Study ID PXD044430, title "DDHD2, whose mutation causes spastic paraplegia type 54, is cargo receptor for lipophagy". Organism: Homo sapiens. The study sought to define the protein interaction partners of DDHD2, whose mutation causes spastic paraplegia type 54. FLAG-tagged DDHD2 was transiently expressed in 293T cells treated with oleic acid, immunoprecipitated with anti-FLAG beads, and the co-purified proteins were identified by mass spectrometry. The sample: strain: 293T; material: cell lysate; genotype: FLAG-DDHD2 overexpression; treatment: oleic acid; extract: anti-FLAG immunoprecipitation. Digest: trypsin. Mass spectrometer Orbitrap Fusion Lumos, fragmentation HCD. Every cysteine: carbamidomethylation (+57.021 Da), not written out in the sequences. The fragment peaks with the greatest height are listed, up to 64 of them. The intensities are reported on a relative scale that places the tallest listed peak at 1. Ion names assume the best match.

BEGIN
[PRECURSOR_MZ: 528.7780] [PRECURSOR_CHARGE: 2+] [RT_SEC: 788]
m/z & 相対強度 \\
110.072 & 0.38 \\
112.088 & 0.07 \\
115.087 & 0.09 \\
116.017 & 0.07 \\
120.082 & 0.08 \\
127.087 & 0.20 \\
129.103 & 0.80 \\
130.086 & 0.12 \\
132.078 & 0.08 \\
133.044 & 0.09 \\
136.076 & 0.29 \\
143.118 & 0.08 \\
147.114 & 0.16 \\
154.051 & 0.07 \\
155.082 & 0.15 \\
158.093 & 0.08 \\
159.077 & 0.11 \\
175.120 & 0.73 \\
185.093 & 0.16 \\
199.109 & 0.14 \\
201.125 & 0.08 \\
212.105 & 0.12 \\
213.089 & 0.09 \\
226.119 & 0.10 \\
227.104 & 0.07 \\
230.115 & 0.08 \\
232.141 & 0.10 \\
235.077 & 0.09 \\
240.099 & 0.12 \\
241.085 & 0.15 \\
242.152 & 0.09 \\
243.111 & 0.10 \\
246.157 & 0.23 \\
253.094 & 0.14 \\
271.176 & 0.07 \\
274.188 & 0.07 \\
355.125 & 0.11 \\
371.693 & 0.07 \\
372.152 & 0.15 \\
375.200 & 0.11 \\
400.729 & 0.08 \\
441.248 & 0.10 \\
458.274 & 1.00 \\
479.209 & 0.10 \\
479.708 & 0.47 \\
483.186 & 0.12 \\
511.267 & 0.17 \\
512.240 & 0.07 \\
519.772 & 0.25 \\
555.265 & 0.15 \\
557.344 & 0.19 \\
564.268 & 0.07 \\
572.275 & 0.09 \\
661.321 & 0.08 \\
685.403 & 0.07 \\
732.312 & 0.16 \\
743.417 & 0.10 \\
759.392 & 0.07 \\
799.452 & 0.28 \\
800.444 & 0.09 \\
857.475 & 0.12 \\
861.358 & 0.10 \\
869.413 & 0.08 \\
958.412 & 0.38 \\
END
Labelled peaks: 175.12: y1 | 274.19: y2 | 458.27: y4 | 557.34: y5 | 685.40: y6 | 799.45: y7 | 372.15: b3 | 158.09: y1-NH3 | 441.25: y4-NH3 | 240.10: b2-H2O | 241.09: b2-NH3 | 355.13: b3-NH3 | 483.19: b4-NH3 | 230.12: a2 | 519.77: precursor-H2O²⁺ | 112.09: Imm-R-NH3
Top hit: QENQVPSVR, 99%
PTMs: none
Calculated mass: 1055.5360 Da
Backbone bonds with an ion: 6 of 8
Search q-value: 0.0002
Protein match: Phosphorylase b kinase regulatory subunit alpha, skeletal muscle isoform (PHKA1, P46020)
Protein's organism: Homo sapiens
Neutral mass: 1055.541 Da